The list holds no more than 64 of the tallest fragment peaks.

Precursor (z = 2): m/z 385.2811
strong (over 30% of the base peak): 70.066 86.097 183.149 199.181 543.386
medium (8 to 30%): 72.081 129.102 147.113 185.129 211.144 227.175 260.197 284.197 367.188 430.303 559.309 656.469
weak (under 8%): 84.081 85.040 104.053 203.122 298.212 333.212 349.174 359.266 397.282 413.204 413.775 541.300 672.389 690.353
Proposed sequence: LLLAVLK, firm, 98%
Mods: none
Chemical formula: C38H72N8O8
Theoretical neutral mass: 768.5473 Da
Precursor error: +0.4 ppm
Matched intensity: 69%
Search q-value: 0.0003
Observed mass: 768.548 Da
Peaks accounted for:
Imm-L/I: 86.097
a2: 199.181
y5: 543.386
y2: 260.197
b2: 227.175
int LAV: 284.197
y1: 147.113
Imm-V: 72.081
y1-H2O: 129.102
y6: 656.469
y4: 430.303
int LA: 185.129
Imm-K-NH3: 84.081
y3: 359.266
int LLAV: 397.282
int LLA: 298.212

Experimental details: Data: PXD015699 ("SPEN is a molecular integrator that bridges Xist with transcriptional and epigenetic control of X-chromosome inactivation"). Species sampled: Mus musculus. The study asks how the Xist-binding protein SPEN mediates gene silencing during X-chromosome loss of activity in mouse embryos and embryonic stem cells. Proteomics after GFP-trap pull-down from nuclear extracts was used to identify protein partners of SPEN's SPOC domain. The sample: material: nuclear extract; extract: GFP-trap immunoprecipitate. The protein sample was treated with trypsin for digestion. Acquisition: HCD on Q Exactive HF-X.